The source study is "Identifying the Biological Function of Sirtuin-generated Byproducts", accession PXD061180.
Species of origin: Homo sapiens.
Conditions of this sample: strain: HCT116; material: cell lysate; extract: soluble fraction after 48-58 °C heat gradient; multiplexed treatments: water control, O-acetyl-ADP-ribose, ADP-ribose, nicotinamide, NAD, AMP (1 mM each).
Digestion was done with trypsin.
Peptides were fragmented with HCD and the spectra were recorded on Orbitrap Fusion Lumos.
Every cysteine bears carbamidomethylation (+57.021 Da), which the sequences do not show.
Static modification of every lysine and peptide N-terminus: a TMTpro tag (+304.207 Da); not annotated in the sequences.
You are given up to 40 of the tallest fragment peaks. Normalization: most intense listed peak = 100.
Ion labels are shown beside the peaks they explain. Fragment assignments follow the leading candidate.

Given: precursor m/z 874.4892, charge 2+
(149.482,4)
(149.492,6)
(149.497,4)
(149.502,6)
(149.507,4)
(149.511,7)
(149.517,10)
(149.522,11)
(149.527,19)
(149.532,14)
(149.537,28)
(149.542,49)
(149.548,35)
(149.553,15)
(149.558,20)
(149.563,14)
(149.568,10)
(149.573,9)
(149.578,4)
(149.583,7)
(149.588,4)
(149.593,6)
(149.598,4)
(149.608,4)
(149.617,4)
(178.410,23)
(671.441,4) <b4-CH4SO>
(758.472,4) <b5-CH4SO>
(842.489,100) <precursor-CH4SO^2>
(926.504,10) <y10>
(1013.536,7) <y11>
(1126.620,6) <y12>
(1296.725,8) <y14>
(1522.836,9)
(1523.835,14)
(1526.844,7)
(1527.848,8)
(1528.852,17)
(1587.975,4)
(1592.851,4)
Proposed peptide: M[Oxidation]GLLSPSGIGGVSPR
Probability: 90%
Formula: C69[13C]7H131N19[15N]2O23S | Monoisotopic mass: 1746.9623 Da | Error: +0.9 ppm | Intensity explained: 27% | Precursor neutral mass: 1746.964 Da | Stretches of unproven order: G2-L3, P6-R15